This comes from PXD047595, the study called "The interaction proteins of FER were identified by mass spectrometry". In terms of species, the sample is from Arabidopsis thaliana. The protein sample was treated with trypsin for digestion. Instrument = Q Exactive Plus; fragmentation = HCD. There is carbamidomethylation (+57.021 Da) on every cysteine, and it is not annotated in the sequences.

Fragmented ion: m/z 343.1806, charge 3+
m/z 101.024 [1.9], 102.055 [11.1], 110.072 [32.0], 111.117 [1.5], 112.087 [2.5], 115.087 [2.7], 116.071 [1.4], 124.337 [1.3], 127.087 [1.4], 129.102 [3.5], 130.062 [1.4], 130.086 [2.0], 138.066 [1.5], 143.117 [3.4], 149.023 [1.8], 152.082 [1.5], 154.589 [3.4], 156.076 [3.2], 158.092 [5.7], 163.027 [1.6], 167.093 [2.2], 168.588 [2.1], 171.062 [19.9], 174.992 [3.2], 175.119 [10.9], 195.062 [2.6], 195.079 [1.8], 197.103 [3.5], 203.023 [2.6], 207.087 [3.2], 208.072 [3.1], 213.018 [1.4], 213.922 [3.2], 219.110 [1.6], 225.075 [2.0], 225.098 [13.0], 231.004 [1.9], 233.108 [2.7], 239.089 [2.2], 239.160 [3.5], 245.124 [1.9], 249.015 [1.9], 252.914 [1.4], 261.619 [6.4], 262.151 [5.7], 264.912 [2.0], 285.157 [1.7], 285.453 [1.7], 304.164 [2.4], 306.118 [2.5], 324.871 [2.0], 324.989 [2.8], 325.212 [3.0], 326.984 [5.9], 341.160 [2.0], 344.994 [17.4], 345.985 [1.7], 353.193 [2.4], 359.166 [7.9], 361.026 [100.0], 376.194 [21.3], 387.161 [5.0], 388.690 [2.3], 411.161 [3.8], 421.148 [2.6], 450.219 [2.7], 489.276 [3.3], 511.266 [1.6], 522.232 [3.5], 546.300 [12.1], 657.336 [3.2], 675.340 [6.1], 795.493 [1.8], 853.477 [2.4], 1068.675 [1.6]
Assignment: KSHEGINSR
Probability correct: 99%
Mods: none
Theoretical neutral mass: 1026.5207 Da
Mass error: -0.7 ppm
Matched intensity: 36%
Cleavages seen: 7 of 8
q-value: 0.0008
Residues whose order the peaks leave open: S2-H3
Peak identities:
* 102.055 = E immonium
* 110.072 = H immonium
* 112.087 = R-17 immonium
* 158.092 = y1-17
* 168.588 = b3-17(2+)
* 175.119 = y1
* 233.108 = b4-17(2+)
* 245.124 = y2-17
* 261.619 = b5-17(2+)
* 262.151 = y2
* 285.157 = int GIN
* 353.193 = b3
* 359.166 = y3-17
* 376.194 = y3
* 411.161 = int SHEG
* 450.219 = y8(2+)
* 489.276 = y4
* 522.232 = b5-17
* 546.300 = y5
* 657.336 = y6-18
* 675.340 = y6